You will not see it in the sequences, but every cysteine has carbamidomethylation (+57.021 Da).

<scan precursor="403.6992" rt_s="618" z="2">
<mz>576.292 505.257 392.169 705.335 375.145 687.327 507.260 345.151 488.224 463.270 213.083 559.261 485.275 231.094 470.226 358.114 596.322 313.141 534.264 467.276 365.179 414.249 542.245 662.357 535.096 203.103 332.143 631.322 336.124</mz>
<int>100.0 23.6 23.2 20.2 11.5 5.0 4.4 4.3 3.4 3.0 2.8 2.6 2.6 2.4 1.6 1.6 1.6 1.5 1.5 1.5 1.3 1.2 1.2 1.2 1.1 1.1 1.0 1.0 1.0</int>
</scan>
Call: TEALCGR
Match confidence: 0.90
Modified residues: only the fixed ones
Chemical formula: C31H55N11O12S
Theoretical neutral mass: 805.3752 Da
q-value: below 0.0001
Taxon: Flavobacterium johnsoniae
Order not shown by the fragments: C5-R7
Annotation:
a2: 203.10
b2-H2O: 213.08
b2: 231.09
y3-NH3: 375.15
y3: 392.17
y4-NH3: 488.22
y4: 505.26
y5-NH3: 559.26
y5: 576.29
y6-H2O: 687.33
y6: 705.34

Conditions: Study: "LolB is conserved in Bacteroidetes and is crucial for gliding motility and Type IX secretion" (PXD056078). The sample is from Flavobacterium johnsoniae. enzyme=trypsin. Acquisition instrument: timsTOF Pro.